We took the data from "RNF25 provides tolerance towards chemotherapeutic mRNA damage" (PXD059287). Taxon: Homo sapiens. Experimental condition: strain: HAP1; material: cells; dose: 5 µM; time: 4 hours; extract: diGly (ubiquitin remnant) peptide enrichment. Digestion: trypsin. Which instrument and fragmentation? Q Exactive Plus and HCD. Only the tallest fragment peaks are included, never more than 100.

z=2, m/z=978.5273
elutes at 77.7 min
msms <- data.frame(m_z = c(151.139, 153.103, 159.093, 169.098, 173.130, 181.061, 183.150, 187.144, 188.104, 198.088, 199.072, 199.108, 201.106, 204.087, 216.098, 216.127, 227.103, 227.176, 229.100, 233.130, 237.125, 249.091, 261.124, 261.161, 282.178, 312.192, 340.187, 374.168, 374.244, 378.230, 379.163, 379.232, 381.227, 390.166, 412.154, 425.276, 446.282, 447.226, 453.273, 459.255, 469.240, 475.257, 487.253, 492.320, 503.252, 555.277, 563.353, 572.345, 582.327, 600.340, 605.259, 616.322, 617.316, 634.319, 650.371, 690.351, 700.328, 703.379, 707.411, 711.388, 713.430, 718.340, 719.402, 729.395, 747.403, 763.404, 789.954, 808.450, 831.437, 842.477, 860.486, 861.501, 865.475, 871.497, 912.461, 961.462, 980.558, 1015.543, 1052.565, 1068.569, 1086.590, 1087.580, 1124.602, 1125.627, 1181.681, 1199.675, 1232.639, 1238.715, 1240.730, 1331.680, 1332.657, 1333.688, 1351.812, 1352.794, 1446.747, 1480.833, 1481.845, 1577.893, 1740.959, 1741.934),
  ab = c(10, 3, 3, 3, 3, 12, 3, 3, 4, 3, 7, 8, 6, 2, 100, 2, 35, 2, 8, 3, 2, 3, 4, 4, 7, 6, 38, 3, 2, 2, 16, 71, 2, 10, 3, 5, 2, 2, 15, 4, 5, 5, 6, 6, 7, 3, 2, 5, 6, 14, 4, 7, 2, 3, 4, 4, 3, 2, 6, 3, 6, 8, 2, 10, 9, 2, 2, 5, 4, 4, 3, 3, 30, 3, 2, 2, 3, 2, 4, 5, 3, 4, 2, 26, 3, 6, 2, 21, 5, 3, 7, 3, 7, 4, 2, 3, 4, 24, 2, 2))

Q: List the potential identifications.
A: SQYPEIIFLGTGSAIPMK[Label:2H(4)]
Probability: 99%
Alternative assignments: none

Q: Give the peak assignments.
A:
ion	m/z
b2	216.098
y3	379.232
int(PEI)	340.187
int(PE)	227.103
y9	865.475
y11	1125.627
y15	1577.893
y12	1238.715
b3	379.163
int(PEII)	453.273
int(PEIIF)	600.340
int(YPE)	390.166
y1	151.139
int(PE-CO)	199.108
int(PM)	229.100
b6	718.340
y2	282.178
int(YPEI)	503.252
y13	1351.812
b2-NH3	199.072
int(PM-CO)	201.106
y4	492.320
int(PEIIFL)	713.430
y7	707.411
y8	808.450
int(YP)	261.124
a6	690.351
b7	831.437
int(IF)	261.161
b5	605.259
a2	188.104
y14 isotope	1481.845
y14	1480.833
b6-H2O	700.328
int(YP-CO)	233.130
b2-H2O	198.088
y5	563.353
int(II)	227.176
int(IIF)	374.244
b8-NH3	961.462
b11-NH3	1232.639
b14-H2O	1446.747
y16	1740.959

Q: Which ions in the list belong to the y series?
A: y1, y2, y3, y4, y5, y7, y8, y9, y11, y12, y13, y14, y15 and y16.

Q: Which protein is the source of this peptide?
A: Zinc phosphodiesterase ELAC protein 2 (ELAC2, Q9BQ52), residues 478 to 495.

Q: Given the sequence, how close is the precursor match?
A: Taking 978.5261 as the calculated m/z, the error equals +1.3 ppm.